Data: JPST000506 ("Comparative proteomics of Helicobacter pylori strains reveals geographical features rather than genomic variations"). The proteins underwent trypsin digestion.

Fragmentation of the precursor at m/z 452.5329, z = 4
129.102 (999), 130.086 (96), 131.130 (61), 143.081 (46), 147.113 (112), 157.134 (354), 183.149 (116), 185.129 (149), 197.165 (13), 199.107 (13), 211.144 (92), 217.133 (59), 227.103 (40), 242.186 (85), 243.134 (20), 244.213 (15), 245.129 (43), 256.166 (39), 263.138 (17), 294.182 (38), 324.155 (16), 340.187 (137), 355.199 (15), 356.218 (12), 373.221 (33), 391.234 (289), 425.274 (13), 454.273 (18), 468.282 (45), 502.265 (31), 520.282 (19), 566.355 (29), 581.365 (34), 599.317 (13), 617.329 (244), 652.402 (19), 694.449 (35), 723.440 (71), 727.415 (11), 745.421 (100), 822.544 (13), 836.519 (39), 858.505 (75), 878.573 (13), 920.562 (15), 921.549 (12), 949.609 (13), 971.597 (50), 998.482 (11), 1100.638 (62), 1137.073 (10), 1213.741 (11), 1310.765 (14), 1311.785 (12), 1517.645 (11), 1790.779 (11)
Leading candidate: LAALKPLEILKPEPFK, 99%
Chemical formula: C88H147N19O21; Calculated mass: 1806.1019 Da; Precursor error: +0.3 ppm; Intensity explained: 91%; Backbone bonds with an ion: 13 of 15; Measured neutral mass: 1806.102 Da; Order not shown by the fragments: L1-A2, L4-K5
Peak assignments:
129.102 → y1-H2O
130.086 → y1-NH3
143.081 → AA internal
147.113 → y1
157.134 → a2
183.149 → PL-CO internal
185.129 → b2
199.107 → PE-CO internal
211.144 → PL internal
217.133 → PF-CO internal
227.103 → PE internal
242.186 → LK internal
243.134 → LE internal
245.129 → PF internal
256.166 → b3
294.182 → y2
324.155 → PEP internal
340.187 → PLE internal
355.199 → KPE internal
356.218 → LEI internal
373.221 → y6++
391.234 → y3
468.282 → KPLE internal
502.265 → y4-H2O
520.282 → y4
566.355 → PLEIL internal
599.317 → y5-H2O
617.329 → y5
694.449 → PLEILK internal
727.415 → y6-H2O
745.421 → y6
836.519 → b8
858.505 → y7
949.609 → b9
971.597 → y8
1100.638 → y9
1213.741 → y10
1310.765 → y11